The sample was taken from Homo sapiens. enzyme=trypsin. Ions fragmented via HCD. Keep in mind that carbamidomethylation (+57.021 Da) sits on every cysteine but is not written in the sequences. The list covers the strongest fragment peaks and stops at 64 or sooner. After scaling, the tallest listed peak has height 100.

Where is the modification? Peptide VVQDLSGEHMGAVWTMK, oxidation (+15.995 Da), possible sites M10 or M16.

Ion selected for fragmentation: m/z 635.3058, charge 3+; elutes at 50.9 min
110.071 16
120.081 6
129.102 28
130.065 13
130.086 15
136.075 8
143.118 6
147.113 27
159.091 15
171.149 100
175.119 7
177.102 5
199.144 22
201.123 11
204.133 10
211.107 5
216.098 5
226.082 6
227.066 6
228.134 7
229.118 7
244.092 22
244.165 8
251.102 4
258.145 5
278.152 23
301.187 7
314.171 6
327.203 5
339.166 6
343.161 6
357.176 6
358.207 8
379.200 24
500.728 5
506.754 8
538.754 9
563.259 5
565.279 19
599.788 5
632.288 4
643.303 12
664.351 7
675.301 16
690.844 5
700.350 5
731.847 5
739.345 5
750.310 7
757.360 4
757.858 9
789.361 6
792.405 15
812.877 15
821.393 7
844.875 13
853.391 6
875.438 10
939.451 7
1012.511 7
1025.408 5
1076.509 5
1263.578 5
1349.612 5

The modification is located at M10, i.e. VVQDLSGEHM[Oxidation]GAVWTMK. The fragment evidence, y2 at 278.152, y3 at 379.200 and y4 at 565.279, agrees with M10 but not with M16.

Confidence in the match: high, 99%
Fragment assignments: immonium H = 110.071; y1-H2O = 129.102; y1-NH3 = 130.086; y1 = 147.113; immonium W = 159.091; a2 = 171.149; b2 = 199.144; LS internal = 201.123; QD-CO internal = 216.098; VQ internal = 228.134; DL internal = 229.118; QD internal = 244.092; LSG internal = 258.145; y2 = 278.152; b3 = 327.203; VQD internal = 343.161; QDL internal = 357.176; y3 = 379.200; y9-CH4SO++ = 506.754; y9++ = 538.754; y4 = 565.279; y12-CH4SO++ = 643.303; y5 = 664.351; y12++ = 675.301; y13++ = 731.847; y14-CH4SO++ = 757.360; y14++ = 789.361; y7 = 792.405; y15-CH4SO++ = 821.393; y15-NH3++ = 844.875; y15++ = 853.391; y8 = 939.451; y9 = 1076.509; y12 = 1349.612